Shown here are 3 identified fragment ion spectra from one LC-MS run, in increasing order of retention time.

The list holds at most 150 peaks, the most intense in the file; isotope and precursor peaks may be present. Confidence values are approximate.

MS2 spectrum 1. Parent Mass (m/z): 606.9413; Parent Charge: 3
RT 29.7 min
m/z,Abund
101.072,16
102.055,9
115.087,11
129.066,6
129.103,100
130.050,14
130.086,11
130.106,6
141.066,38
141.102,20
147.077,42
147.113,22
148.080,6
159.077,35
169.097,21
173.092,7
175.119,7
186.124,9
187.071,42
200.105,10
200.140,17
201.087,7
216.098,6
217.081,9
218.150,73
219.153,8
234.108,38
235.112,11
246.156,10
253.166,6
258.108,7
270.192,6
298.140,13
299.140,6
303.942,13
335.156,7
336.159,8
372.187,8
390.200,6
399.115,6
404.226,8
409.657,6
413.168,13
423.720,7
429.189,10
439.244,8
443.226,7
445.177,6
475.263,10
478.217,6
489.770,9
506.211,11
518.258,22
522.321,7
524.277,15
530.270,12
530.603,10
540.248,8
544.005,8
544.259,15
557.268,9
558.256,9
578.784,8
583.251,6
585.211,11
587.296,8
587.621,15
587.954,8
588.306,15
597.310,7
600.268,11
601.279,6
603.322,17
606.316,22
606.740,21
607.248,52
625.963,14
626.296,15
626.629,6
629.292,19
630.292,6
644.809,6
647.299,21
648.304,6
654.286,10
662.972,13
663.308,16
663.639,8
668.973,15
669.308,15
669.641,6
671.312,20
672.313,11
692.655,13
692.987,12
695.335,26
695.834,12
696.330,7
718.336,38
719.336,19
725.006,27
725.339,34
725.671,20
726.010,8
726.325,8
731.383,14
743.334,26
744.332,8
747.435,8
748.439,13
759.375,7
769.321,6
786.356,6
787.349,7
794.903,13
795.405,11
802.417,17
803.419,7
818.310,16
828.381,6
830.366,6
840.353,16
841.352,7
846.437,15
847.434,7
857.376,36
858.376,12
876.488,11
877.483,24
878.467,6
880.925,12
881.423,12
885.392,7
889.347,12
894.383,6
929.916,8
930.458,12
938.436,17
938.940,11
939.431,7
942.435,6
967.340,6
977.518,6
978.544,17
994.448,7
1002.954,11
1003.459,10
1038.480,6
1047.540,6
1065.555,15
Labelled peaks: 175.119 [y(1)]; 404.226 [y(3)]; 475.263 [y(4)]; 603.322 [y(5)]; 731.383 [y(6)]; 802.417 [y(7)]; 818.310 [b(7)]; 409.657 [b(7)²⁺]; 889.347 [b(8)]; 445.177 [b(8)²⁺]; 102.055 [a(1)]; 101.072 [immonium Q]; 803.419 [y(7) 13C]
Best hit: ERGEDC[+57.0215]AAQAQQATQR (confidence 90%)

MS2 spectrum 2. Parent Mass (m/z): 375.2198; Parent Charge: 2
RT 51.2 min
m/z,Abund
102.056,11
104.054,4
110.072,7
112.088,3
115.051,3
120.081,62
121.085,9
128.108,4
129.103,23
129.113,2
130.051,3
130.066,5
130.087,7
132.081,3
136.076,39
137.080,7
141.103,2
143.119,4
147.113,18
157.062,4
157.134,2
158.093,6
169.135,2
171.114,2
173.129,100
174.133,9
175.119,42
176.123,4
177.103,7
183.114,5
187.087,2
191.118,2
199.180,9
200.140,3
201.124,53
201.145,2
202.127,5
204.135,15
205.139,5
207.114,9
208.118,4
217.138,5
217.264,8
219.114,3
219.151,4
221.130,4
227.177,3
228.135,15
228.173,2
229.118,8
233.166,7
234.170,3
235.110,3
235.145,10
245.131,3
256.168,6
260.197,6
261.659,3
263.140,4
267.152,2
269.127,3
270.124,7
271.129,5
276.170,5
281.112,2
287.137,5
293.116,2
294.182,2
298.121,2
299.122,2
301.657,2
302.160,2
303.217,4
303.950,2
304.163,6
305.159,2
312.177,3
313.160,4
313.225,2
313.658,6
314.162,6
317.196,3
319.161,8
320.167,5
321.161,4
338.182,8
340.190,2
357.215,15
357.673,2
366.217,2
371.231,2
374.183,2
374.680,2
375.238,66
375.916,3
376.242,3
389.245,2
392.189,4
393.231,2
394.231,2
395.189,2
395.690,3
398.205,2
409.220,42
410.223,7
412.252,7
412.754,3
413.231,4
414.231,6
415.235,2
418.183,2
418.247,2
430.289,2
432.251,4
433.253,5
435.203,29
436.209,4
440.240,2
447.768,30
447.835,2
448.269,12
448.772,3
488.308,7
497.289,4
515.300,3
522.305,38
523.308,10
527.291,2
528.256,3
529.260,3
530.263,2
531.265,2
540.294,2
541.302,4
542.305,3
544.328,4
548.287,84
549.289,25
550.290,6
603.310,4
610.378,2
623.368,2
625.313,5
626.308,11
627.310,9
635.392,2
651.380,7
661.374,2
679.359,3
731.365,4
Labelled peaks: 175.119 [y(1)]; 338.182 [y(2)]; 409.220 [y(3)]; 522.305 [y(4)]; 261.659 [y(4)²⁺]; 635.392 [y(5)]; 115.051 [b(2)]; 228.135 [b(3)]; 412.252 [b(5)]; 158.093 [y(1)-NH3]; 321.161 [y(2)-NH3]; 392.189 [y(3)-NH3]; 200.140 [a(3)]; 366.217 [prec-H2O²⁺]; 112.088 [immonium R-NH3]; 129.113 [immonium R]; 136.076 [immonium Y]; 137.080 [immonium Y 13C]; 176.123 [y(1) 13C]; 410.223 [y(3) 13C]; 523.308 [y(4) 13C]
Best hit: GGLIAYR (confidence 98%)

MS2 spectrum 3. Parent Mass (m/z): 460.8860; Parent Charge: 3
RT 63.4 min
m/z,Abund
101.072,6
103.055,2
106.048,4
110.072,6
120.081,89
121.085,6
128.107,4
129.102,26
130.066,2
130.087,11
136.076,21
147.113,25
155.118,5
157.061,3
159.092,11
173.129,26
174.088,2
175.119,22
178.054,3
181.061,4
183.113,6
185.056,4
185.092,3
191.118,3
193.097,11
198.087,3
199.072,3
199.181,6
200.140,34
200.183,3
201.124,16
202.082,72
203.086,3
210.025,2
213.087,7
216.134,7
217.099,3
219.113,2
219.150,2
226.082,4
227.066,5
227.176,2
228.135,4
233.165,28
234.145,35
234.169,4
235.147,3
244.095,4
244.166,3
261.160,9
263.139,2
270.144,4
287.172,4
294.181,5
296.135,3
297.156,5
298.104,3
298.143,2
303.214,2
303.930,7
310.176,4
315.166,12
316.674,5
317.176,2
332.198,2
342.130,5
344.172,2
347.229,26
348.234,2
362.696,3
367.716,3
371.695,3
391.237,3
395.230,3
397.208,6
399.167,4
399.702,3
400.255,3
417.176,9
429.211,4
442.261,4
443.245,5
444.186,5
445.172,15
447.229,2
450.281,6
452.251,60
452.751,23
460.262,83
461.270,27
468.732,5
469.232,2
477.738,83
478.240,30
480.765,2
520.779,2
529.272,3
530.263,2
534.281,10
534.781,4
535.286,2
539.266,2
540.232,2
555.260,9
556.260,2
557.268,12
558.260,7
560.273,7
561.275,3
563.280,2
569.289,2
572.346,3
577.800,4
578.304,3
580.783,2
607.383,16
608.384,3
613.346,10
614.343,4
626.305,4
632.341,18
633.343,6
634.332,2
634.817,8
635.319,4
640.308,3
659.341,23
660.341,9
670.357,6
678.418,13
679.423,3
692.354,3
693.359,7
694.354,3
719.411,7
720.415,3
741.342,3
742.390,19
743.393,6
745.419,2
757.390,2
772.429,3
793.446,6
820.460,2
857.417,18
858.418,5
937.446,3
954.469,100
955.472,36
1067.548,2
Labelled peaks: 147.113 [y(1)]; 294.181 [y(2)]; 395.230 [y(3)]; 555.260 [y(4)]; 741.342 [y(5)]; 580.783 [y(8)²⁺]; 640.308 [b(5)]; 129.102 [y(1)-H2O]; 130.087 [y(1)-NH3]; 444.186 [y(6)-NH3²⁺]; 193.097 [a(2)]; 101.072 [immonium Q]; 120.081 [immonium F]; 136.076 [immonium Y]; 159.092 [immonium W]; 121.085 [immonium F 13C]; 556.260 [y(4) 13C]
Best hit: GYKQYWC[+57.0215]TFK (confidence 98%)
Likely co-fragmented peptide: ISNIPDEYFKR (3+), giving 175.119 [y(1)]; 201.124 [b(2)]; 303.214 [y(2)]; 315.166 [b(3)]; 450.281 [y(3)]; 613.346 [y(4)]; 742.390 [y(5)]; 857.417 [y(6)]; 954.469 [y(7)]; 1067.548 [y(8)]

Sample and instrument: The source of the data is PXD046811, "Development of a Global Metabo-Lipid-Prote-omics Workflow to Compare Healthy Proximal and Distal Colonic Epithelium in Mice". Organism of origin: Mus musculus. Experimental condition: genotype: wild type; health: healthy. Digested with trypsin. The fragmentation method was HCD, and the measurements were made on Q Exactive HF-X.